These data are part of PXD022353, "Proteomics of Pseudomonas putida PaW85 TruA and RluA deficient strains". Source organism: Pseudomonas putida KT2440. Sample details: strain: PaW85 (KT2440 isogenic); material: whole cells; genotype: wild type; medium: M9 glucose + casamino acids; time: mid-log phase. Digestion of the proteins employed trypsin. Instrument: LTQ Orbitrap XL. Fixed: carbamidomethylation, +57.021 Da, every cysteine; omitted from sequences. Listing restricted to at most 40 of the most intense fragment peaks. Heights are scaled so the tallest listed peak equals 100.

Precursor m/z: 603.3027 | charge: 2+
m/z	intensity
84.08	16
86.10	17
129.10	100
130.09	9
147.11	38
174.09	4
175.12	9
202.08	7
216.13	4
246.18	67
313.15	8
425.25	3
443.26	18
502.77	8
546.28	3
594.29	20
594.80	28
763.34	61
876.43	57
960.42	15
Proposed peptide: NSKLSADEDVK (firm)
Modified residues: none | Theoretical neutral mass: 1204.5935 Da | Precursor mass error: -2.2 ppm | Source protein: Agglutination protein (tolC, Q88EE6) | Species: Pseudomonas putida | Neutral mass: 1204.591 Da | Stretches of unproven order: S5-D9
Peak identities: 84.08 imm(K-NH3), 86.10 imm(L/I), 129.10 y1-H2O, 130.09 y1-NH3, 147.11 y1, 174.09 a2, 202.08 b2, 216.13 internal SK, 246.18 y2, 313.15 b3-NH3, 425.25 b4-H2O, 443.26 b4, 502.77 y9^2+, 546.28 y10^2+, 594.29 prec-H2O^2+, 594.80 prec-NH3^2+, 763.34 y7, 876.43 y8, 960.42 b9